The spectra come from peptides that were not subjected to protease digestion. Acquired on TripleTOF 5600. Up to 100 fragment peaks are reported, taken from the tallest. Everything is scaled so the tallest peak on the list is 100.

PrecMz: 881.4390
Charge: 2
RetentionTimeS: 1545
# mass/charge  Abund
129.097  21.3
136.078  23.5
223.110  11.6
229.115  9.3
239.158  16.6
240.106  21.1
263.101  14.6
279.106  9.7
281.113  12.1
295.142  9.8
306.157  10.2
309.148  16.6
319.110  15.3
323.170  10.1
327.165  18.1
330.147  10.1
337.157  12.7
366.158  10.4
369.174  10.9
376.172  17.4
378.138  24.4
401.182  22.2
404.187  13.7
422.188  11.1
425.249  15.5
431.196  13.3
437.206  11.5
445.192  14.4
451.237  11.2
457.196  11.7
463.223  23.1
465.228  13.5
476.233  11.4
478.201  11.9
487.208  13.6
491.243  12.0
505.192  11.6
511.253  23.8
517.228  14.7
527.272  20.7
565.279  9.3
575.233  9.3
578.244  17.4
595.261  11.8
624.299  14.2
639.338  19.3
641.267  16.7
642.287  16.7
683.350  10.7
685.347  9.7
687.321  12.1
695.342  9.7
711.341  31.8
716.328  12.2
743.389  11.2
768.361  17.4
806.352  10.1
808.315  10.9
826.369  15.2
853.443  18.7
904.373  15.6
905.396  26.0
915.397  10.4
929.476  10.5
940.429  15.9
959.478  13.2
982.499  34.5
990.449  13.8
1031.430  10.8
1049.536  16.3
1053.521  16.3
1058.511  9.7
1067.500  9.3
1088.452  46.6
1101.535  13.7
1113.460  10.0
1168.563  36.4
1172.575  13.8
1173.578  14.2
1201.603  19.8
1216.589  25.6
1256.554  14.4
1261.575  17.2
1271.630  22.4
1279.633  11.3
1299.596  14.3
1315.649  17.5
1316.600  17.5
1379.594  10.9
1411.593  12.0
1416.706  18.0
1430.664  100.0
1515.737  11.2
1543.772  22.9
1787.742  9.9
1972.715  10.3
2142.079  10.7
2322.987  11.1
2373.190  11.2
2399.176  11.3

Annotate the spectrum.
b(5) (527.272); b(7) +PS (711.341); b(9) +AA (853.443); b(10) +E (982.499); b(11) +A (1053.521); b(12) +D (1168.563); b(13) +F (1315.649); b(14) +D (1430.664); b(15) +I (1543.772); a(15) (1515.737)

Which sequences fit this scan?
DVKPSPSAAEADFDIVT [99%]

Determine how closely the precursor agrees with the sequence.
theoretical_mz=881.4307; error=+9.4 ppm.

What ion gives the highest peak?
That peak, m/z 1430.664, is b(14): the first 14 residues (DVKPSPSAAEADFD), charge 1+.

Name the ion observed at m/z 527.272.
That peak, m/z 527.272, is b(5): the first 5 residues (DVKPS), charge 1+.